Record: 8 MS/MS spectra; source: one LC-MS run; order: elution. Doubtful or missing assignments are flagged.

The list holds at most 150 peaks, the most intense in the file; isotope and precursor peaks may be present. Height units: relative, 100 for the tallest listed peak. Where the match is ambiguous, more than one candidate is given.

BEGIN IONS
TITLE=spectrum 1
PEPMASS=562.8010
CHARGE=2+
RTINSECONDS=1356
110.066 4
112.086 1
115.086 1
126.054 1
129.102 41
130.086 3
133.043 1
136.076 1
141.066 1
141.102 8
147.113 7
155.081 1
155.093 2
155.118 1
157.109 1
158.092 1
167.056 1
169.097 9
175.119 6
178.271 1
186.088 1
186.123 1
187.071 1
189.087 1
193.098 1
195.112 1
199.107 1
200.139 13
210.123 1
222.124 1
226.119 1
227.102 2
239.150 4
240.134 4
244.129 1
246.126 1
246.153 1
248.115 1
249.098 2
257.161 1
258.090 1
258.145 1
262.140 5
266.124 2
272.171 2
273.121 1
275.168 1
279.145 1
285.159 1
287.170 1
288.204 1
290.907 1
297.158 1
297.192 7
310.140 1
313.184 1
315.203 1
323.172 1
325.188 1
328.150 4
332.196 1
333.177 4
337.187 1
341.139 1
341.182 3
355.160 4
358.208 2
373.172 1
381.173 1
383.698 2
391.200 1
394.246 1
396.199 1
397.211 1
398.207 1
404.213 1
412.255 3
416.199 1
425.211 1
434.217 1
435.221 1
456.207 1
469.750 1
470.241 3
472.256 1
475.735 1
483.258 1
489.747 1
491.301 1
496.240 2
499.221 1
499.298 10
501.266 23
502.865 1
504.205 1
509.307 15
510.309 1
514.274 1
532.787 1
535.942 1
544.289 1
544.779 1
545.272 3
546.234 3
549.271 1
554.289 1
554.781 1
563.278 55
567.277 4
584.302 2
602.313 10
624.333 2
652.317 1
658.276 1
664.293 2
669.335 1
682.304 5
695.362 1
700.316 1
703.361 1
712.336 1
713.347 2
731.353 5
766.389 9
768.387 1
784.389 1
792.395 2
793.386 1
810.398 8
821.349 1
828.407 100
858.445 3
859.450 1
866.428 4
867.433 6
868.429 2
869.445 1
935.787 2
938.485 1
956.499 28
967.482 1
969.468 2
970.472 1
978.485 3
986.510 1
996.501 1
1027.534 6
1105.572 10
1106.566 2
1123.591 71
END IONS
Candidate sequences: {"QKTPC(cam)PPPAK at M+1": 0.90}
Monoisotopic mass: 1122.5856 Da
Intensity explained: 32%
Annotated peaks:
y1-H2O: 129.102
y1-NH3: 130.086
immonium C(cam): 133.043
y1: 147.113
y2-H2O: 200.139
b2-H2O: 239.150
b2-NH3: 240.134
b2: 257.161
y3-H2O: 297.192
y3: 315.203
b3-NH3: 341.182
b3: 358.208
y7++: 383.698
y4-H2O: 394.246
b7-H2O++: 396.199
y4: 412.255
y8++: 434.217
y5: 509.307
y5 isotope: 510.309
y6-NH3: 652.317
y6: 669.335
b6: 712.336
y7: 766.389
y8: 867.433
y8 isotope: 868.429
parent: 1123.591

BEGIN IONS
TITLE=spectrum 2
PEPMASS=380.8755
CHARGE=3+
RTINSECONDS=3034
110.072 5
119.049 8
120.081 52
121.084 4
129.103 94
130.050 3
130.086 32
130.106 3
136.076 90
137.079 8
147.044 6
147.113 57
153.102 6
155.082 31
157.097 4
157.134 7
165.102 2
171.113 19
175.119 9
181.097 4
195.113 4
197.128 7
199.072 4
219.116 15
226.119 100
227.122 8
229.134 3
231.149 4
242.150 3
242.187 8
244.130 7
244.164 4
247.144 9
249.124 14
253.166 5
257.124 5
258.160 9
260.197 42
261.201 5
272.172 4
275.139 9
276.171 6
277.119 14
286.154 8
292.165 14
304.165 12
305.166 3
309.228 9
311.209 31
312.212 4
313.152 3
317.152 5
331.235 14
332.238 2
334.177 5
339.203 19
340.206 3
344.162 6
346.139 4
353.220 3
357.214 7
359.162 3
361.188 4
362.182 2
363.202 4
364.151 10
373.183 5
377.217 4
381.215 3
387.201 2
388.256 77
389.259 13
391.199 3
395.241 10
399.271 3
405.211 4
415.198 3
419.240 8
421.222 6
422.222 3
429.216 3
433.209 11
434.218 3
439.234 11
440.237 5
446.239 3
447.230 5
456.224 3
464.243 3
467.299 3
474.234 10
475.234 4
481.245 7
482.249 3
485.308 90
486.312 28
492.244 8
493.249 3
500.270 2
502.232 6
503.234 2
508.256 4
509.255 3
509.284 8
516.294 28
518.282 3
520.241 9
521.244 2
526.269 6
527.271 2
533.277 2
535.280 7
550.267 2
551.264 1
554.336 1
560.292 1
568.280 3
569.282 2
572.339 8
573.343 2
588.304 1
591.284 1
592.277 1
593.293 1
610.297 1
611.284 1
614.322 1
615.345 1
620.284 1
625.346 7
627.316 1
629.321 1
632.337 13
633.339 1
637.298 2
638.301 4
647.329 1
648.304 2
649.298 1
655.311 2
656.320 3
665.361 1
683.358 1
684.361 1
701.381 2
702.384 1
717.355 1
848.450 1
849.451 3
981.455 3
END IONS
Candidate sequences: {"YKFESPGALK at M+1": 0.99}
Monoisotopic mass: 1138.6023 Da
Intensity explained: 61%
Annotated peaks:
immonium F: 120.081
immonium F isotope: 121.084
y1-H2O: 129.103
y1-NH3: 130.086
y1-H2O isotope: 130.106
immonium Y: 136.076
immonium Y isotope: 137.079
y1: 147.113
internal PGA: 226.119
internal PGA isotope: 227.122
internal GAL: 242.150
y2-H2O: 242.187
y2: 260.197
y2 isotope: 261.201
b2-NH3: 275.139
b2: 292.165
internal SPGA: 313.152
y3: 331.235
y3 isotope: 332.238
internal PGAL: 339.203
internal PGAL isotope: 340.206
internal FES-H2O: 346.139
internal FES: 364.151
internal KFE-H2O: 387.201
y4: 388.256
y4 isotope: 389.259
internal KFE: 405.211
b3-H2O: 421.222
b3-H2O isotope: 422.222
b3: 439.234
b3 isotope: 440.237
y5: 485.308
y5 isotope: 486.312
internal KFES: 492.244
internal KFES isotope: 493.249
b4-H2O: 550.267
y6-H2O: 554.336
b4: 568.280
b4 isotope: 569.282
y6: 572.339
y6 isotope: 573.343
a5: 627.316
b5-H2O: 637.298
b5-H2O isotope: 638.301
b5: 655.311
b5 isotope: 656.320
y7: 701.381
y7 isotope: 702.384
y8: 848.450
y8 isotope: 849.451

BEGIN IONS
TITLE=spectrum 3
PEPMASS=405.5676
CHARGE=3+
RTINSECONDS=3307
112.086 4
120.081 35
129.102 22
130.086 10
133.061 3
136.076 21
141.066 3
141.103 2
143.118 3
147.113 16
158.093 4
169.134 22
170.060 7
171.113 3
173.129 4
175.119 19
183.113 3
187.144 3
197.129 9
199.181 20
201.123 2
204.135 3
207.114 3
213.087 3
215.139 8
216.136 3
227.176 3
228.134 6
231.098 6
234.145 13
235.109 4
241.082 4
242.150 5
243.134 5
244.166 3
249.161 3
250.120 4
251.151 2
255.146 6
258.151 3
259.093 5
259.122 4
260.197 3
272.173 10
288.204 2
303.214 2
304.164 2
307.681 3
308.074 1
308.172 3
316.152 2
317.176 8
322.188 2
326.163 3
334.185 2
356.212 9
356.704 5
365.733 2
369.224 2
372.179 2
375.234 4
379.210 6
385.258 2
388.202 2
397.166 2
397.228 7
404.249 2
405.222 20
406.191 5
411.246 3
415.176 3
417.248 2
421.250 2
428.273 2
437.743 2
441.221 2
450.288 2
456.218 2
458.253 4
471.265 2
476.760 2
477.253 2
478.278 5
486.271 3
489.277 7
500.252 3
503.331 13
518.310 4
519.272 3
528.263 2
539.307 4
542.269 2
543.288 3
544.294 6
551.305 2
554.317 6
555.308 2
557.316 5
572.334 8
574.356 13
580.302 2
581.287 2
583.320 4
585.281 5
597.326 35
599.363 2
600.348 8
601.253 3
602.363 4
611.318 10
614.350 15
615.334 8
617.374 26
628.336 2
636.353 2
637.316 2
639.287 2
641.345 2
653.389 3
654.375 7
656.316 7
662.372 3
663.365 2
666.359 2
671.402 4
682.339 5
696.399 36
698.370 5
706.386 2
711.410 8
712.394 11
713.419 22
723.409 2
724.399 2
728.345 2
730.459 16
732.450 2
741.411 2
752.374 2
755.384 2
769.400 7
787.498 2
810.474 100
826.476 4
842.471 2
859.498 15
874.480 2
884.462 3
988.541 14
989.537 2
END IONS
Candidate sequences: {"ILNYHGLAVSK": 0.90}
Monoisotopic mass: 1213.6819 Da
Intensity explained: 16%
Annotated peaks:
y1-H2O: 129.102
y1-NH3: 130.086
immonium Y: 136.076
y1: 147.113
a2: 199.181
y2-H2O: 216.136
b2: 227.176
y2: 234.145
y7++: 356.212
y8++: 437.743
b4-H2O: 486.271
y10++: 551.305
y6: 574.356
b5: 641.345
b6: 698.370
y7: 711.410
y8: 874.480

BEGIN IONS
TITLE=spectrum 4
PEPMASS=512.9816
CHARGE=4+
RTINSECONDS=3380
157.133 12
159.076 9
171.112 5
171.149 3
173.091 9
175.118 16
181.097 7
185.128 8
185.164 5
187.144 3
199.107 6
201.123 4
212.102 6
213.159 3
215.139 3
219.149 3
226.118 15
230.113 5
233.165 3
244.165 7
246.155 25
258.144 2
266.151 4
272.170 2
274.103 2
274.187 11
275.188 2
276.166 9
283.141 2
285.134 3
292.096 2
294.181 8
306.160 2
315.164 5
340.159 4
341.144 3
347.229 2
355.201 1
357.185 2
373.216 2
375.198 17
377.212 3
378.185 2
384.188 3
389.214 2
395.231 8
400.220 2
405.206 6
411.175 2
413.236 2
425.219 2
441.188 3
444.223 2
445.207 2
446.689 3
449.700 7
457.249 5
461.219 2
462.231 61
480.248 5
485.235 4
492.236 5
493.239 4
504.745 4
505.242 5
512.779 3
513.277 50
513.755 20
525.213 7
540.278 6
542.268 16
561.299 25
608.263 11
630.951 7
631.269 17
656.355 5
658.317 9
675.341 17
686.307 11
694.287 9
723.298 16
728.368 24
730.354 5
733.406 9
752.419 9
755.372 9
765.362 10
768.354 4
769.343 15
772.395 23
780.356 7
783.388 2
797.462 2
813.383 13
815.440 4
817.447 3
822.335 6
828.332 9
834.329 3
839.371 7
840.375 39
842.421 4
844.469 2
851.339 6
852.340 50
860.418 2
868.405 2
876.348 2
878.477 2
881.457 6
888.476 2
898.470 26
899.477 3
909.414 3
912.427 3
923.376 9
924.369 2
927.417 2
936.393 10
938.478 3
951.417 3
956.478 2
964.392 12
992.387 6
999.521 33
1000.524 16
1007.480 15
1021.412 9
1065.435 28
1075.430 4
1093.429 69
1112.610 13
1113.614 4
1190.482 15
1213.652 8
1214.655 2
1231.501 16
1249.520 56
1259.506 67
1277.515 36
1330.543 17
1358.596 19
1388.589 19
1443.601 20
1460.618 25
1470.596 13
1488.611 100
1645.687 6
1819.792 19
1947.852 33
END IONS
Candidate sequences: {"TGAATVC(cam)PPAEPSPNVSEAR plus a calcium ion in place of two protons (+37.947 Da), site not determined": 0.90}
Annotated peaks:
b2: 159.076
internal AT: 173.091
y1: 175.118
internal TV: 201.123
b3-H2O: 212.102
b3: 230.113
y2: 246.155
internal PPA: 266.151
b4-H2O: 283.141
y3-H2O: 357.185
y3: 375.198
y7-NH3++: 378.185
b5-H2O: 384.188
y4-H2O: 444.223
y4-NH3: 445.207
y4: 462.231
y5: 561.299
y6-NH3: 658.317
y6: 675.341
y7-NH3: 755.372
y7: 772.395
y9: 956.478
a11: 1065.435
b11: 1093.429
b12: 1190.482
a13: 1249.520
b13-H2O: 1259.506
b13: 1277.515
a15: 1460.618
b15-H2O: 1470.596
b15: 1488.611
y17: 1819.792
y19: 1947.852

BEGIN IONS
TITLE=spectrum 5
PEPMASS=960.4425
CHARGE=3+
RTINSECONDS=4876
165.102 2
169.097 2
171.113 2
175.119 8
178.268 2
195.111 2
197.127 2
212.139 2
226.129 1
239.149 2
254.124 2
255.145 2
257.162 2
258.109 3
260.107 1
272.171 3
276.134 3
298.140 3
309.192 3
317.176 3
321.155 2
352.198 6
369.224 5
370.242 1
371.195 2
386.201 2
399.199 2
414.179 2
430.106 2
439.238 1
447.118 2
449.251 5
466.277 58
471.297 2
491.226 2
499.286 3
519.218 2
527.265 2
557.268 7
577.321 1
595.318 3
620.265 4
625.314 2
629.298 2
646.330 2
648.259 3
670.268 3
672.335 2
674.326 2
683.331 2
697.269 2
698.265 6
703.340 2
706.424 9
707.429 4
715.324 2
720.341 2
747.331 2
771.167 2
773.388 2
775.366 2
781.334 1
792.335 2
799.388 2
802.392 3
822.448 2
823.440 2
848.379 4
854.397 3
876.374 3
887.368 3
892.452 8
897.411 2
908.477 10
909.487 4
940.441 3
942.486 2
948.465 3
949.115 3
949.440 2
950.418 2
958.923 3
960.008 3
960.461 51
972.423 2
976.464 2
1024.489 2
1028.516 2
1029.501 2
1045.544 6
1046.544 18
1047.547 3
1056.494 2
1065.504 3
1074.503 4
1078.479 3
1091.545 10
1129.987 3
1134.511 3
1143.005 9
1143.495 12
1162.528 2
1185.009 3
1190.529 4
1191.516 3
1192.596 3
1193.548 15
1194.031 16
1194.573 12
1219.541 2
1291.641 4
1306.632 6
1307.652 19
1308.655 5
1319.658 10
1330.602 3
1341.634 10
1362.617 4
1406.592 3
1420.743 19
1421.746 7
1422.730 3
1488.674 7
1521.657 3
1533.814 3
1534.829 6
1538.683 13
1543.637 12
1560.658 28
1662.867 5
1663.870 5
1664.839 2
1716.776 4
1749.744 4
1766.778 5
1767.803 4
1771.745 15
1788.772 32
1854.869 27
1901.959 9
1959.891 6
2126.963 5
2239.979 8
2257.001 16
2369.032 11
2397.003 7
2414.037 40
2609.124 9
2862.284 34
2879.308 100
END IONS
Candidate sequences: {"RNQQFQSSWGFGDLDQAPAEEPPPR with a sodium ion in place of a proton (+21.982 Da); the site is not settled": 0.90}
Annotated peaks:
y1: 175.119
b2-NH3: 254.124
y2-NH3: 255.145
y2: 272.171
internal PAE: 298.140
y3-NH3: 352.198
y3: 369.224
y4-NH3: 449.251
y4: 466.277
internal QFQS: 491.226
b4: 527.265
y5: 595.318
b6: 802.392
y8: 892.452
a8: 948.465
b8: 976.464
b19++: 1078.479
y10: 1091.545
b20++: 1143.005
b9: 1162.528
y12: 1319.658
b13-NH3: 1543.637
b13: 1560.658
b15-NH3: 1771.745
b15: 1788.772
b21-NH3: 2397.003
b21: 2414.037
parent: 2879.308

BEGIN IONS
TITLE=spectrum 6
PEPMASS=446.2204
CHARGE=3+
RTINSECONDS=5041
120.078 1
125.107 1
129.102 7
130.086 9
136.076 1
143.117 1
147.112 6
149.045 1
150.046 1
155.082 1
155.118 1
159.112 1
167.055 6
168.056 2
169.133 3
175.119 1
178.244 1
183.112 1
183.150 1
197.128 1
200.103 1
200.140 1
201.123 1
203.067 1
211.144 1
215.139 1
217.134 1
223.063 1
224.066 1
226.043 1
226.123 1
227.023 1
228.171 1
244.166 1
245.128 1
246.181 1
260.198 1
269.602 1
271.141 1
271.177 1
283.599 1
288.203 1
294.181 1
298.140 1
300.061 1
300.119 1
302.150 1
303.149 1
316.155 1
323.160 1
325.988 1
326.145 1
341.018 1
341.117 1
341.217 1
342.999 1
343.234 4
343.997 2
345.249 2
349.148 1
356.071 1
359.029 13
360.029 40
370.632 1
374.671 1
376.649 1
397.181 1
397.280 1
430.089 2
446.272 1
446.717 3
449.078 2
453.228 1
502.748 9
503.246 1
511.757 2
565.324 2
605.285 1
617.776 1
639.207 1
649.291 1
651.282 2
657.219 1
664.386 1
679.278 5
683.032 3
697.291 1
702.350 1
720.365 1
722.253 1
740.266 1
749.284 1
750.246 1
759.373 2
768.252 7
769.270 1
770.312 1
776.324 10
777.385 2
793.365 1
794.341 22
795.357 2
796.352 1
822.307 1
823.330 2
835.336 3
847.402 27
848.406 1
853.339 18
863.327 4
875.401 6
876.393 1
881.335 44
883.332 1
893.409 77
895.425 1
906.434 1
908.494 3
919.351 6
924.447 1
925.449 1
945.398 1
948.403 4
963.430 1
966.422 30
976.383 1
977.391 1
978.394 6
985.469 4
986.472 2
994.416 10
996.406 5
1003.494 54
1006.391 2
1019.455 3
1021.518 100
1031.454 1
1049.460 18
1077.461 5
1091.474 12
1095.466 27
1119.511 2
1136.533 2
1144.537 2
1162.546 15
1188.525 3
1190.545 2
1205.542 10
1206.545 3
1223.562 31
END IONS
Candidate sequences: {"LSDPFGPELPVK with a calcium ion in place of two protons (+37.947 Da) (unlocalised)": 0.90}
Annotated peaks:
y1-H2O: 129.102
y1-NH3: 130.086
y1: 147.112
internal GP: 155.082
internal PV-CO: 169.133
b2-H2O: 183.112
internal LP-CO: 183.150
internal PV: 197.128
b2: 201.123
internal SD: 203.067
internal LP: 211.144
internal PF-CO: 217.134
y2-H2O: 228.171
internal PF: 245.128
y2: 246.181
b3-H2O: 298.140
internal SDP: 300.119
internal PFG: 302.150
y5-H2O++: 303.149
b3: 316.155
y3: 343.234
y9-NH3++: 502.748
y9-NH3++ isotope: 503.246
internal PFGPE(ca)L: 679.278
y6-H2O: 702.350
y6: 720.365
y7-H2O: 759.373
y7: 777.385
a8: 853.339
b8-H2O: 863.327
b8: 881.335
y8-H2O: 906.434
y8: 924.447
y8 isotope: 925.449
a9: 966.422
b9: 994.416
y9-H2O: 1003.494
y9: 1021.518
b10: 1091.474
y10-NH3: 1119.511
y10: 1136.533
a11: 1162.546
b11: 1190.545
y11-H2O: 1205.542
y11-H2O isotope: 1206.545
y11: 1223.562

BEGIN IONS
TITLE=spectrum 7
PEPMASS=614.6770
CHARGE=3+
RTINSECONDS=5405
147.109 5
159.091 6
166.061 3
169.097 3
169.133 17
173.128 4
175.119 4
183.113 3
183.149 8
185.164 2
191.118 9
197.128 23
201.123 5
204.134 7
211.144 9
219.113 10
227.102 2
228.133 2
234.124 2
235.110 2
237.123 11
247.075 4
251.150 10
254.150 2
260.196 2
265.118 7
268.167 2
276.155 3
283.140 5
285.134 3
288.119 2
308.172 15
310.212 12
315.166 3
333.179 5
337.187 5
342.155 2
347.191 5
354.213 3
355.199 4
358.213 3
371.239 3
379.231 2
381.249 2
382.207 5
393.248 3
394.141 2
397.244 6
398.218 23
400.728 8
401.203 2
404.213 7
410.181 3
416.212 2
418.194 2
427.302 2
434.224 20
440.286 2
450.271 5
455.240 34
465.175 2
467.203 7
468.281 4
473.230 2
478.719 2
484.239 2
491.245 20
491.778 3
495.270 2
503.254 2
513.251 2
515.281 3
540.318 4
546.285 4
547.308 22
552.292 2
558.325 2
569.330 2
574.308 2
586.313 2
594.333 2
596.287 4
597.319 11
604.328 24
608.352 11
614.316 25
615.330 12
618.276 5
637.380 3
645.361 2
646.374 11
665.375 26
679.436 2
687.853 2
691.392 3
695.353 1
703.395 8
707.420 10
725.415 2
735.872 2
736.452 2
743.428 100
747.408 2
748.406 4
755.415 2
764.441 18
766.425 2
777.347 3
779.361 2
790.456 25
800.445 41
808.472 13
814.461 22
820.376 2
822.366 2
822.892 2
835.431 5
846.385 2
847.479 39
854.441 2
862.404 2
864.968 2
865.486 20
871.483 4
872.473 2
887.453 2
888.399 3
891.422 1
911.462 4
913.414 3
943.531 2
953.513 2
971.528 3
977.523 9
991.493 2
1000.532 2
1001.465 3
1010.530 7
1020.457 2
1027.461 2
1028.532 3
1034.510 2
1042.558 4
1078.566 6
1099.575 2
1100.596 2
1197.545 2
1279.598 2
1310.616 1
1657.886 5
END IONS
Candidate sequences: {"IHFPLVTYAPVISAEK(cam)": 0.40, "IHFPLVTYAPVISAE(cam)K": 0.15, "IH(cam)FPLVTYAPVISAEK": 0.10, "(cam)-IHFPLVTYAPVISAEK": 0.05, "something unlisted": 0.30}
Annotated peaks for the leading candidate:
y1: 204.134
y4-H2O++: 237.123
b2: 251.150
internal APV: 268.167
internal SAE: 288.119
internal PLV: 310.212
y2-H2O: 315.166
y2: 333.179
b6++: 354.213
internal FPL: 358.213
internal APVI: 381.249
internal PVIS: 397.244
b3: 398.218
y7++: 400.728
internal ISAE: 401.203
y3: 404.213
internal PVISA: 468.281
y4-H2O: 473.230
y4: 491.245
b4: 495.270
y5-H2O: 586.313
internal PVISAE: 597.319
y5: 604.328
b5: 608.352
internal PLVTYA: 645.361
y12-H2O++: 665.375
y6: 703.395
b6: 707.420
b14++: 755.415
b7-H2O: 790.456
y7: 800.445
b7: 808.472
y15++: 864.968
y8: 871.483
a8: 943.531
b8-H2O: 953.513
b8: 971.528
b9: 1042.558

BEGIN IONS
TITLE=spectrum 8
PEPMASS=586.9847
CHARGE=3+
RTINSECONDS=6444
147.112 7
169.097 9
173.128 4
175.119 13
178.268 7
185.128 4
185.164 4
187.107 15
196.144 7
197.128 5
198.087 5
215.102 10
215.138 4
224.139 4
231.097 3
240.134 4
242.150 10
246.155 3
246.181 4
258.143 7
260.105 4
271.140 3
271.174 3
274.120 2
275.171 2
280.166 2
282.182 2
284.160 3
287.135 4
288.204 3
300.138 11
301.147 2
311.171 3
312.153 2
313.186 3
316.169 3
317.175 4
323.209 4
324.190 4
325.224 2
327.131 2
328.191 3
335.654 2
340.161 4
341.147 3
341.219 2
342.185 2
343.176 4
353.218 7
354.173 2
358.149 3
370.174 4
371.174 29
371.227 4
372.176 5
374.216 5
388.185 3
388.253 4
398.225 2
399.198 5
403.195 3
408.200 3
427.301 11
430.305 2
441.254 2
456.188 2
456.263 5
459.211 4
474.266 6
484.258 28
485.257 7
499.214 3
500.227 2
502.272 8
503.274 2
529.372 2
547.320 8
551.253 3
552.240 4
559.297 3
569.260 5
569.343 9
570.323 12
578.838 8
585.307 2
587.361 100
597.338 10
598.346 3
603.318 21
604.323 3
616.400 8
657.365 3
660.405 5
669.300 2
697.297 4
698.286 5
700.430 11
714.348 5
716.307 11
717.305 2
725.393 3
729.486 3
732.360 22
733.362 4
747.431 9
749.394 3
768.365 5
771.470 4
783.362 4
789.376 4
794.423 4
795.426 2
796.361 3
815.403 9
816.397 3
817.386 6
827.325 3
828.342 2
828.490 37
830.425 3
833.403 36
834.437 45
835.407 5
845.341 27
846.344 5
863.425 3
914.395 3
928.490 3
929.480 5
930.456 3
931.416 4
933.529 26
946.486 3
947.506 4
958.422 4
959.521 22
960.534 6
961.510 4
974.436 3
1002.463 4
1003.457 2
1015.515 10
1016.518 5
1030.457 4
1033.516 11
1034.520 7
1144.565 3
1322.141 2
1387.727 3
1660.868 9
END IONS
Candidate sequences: {"VNEGQFVYALSVAIVK, carrying a sodium ion in place of a proton (+21.982 Da) at an undetermined site": 0.30, "something unlisted": 0.70}
Annotated peaks:
y1: 147.112
y2: 246.181
y4: 430.305
y5: 529.372
y6: 616.400
a6: 669.300
b6: 697.297
y7: 729.486
a7: 768.365
b7: 796.361
a9: 1002.463
b9: 1030.457

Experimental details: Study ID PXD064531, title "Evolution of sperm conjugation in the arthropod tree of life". Recorded for this sample: organism: Cuerna striata; material: spermatostyles (pooled from several males); extract: SDS-PAGE gel slice, in-gel tryptic digest; fraction: gel slice 2. The digesting enzyme was trypsin. The instrument in this experiment was Orbitrap Fusion Lumos.